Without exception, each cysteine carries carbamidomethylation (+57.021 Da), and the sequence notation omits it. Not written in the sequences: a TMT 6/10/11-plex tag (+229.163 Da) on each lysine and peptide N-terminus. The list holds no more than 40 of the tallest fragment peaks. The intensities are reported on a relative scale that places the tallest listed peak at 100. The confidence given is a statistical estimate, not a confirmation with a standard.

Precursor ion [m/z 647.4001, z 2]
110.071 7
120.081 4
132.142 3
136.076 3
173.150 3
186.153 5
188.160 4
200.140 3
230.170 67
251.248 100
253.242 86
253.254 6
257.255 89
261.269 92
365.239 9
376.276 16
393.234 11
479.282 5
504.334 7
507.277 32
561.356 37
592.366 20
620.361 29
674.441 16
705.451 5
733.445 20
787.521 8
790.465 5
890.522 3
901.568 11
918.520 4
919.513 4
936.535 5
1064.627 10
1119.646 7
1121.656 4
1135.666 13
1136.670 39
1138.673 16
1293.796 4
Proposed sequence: YNLIGQK
How sure: 50%
Close rivals: YNLLGQK (prob. 50%)
Fragment assignments (best match): {"136.076": "imm Y", "230.170": "whole tag", "365.239": "a1", "376.276": "y1", "393.234": "b1", "479.282": "a2", "504.334": "y2", "507.277": "b2", "561.356": "y3", "592.366": "a3", "620.361": "b3", "674.441": "y4", "705.451": "a4", "733.445": "b4", "787.521": "y5", "790.465": "b5", "901.568": "y6", "918.520": "b6", "1293.796": "precursor"}

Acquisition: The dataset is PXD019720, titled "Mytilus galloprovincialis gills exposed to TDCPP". Sample: Mytilus galloprovincialis. The sample: run type: fraction series; material: gills; mixed conditions: control, solvent control (acetone) and TDCPP 10 µg/L at 7 and 28 days; extract: high pH reversed-phase peptide fraction; fraction: fraction 7. Protease for the digest: trypsin. The data come from LTQ Orbitrap Elite.